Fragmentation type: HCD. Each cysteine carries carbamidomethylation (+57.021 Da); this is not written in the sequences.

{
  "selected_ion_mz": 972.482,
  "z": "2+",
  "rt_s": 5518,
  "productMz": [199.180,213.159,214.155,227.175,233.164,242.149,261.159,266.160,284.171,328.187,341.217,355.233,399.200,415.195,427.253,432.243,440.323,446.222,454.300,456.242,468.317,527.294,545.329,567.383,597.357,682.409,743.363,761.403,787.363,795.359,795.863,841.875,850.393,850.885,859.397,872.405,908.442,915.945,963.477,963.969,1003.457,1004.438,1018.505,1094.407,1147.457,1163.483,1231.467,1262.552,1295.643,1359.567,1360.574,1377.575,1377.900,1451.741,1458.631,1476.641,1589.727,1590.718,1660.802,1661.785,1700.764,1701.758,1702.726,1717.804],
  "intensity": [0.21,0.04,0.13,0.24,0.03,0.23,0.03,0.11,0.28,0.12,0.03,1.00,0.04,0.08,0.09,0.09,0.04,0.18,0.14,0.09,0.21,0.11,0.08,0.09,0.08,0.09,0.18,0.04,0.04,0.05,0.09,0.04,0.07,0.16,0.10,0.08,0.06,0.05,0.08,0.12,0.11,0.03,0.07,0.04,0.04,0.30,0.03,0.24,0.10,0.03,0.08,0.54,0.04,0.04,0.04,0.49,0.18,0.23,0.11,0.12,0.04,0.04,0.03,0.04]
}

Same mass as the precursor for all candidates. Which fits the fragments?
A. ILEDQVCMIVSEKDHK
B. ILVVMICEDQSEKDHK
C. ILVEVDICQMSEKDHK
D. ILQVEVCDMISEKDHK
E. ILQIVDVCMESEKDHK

E. Matches among the b and y ions: 9 for A, 9 for B, 9 for C, 15 for D and 21 for E.

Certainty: 99%
Ion assignments: a2+ at 199.18, IV internal at 213.16, LQ-CO internal at 214.16, b2+ at 227.18, LQ internal at 242.15, y2-H2O+ at 266.16, y2+ at 284.17, IVD internal at 328.19, QIV internal at 341.22, b3+ at 355.23, y3+ at 399.20, IVDV internal at 427.25, a4+ at 440.32, LQIV internal at 454.30, QIVD internal at 456.24, b4+ at 468.32, y4+ at 527.29, b5+ at 567.38, b6+ at 682.41, y6+ at 743.36, y13++ at 795.36, y13++ M+1 at 795.86, y14-H2O++ at 850.39, y14-NH3++ at 850.89, y14++ at 859.40, y7+ at 872.41, y15++ at 915.95, prec-H2O++ at 963.48, prec-NH3++ at 963.97, y8+ at 1003.46, y9+ at 1163.48, y10+ at 1262.55, y11-H2O+ at 1359.57, y11+ at 1377.58, y12-H2O+ at 1458.63, y12+ at 1476.64, y13+ at 1589.73, y13+ M+1 at 1590.72, b14+ at 1660.80, y14-NH3+ at 1700.76, y14-NH3+ M+1 at 1701.76, y14+ at 1717.80